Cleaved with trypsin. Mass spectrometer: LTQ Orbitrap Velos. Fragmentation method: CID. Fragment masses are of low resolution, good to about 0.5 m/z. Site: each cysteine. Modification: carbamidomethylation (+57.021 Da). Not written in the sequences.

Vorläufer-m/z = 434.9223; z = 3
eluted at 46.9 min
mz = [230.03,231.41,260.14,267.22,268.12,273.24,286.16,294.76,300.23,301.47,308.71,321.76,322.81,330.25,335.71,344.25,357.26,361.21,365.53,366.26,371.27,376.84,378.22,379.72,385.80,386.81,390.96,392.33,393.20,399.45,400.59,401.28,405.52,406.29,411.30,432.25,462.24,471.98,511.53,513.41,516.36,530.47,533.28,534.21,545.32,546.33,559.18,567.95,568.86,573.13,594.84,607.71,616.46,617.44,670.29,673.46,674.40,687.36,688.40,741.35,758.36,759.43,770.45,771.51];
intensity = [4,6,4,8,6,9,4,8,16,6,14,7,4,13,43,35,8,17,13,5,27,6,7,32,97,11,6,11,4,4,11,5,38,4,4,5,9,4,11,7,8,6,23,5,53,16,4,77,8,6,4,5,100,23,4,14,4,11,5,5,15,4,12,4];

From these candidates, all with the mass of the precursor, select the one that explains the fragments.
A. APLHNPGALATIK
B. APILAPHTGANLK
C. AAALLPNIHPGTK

Select A (APLHNPGALATIK).

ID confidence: 0.99
Ion assignments:
616.46,y12++ or y6
385.80,y8++
567.95,y11++
545.32,y5
344.25,b7++
379.72,b8++
533.28,b5
361.21,y3
546.33,y5 M+1
758.36,b8
673.46,y7
308.71,y6++
770.45,y8
511.53,y10++
687.36,b7
273.24,y5++
267.22,b5++
534.21,b5 M+1
432.25,y4
688.40,b7 M+1
674.40,y7 M+1
759.43,b8 M+1
771.51,y8 M+1
260.14,y2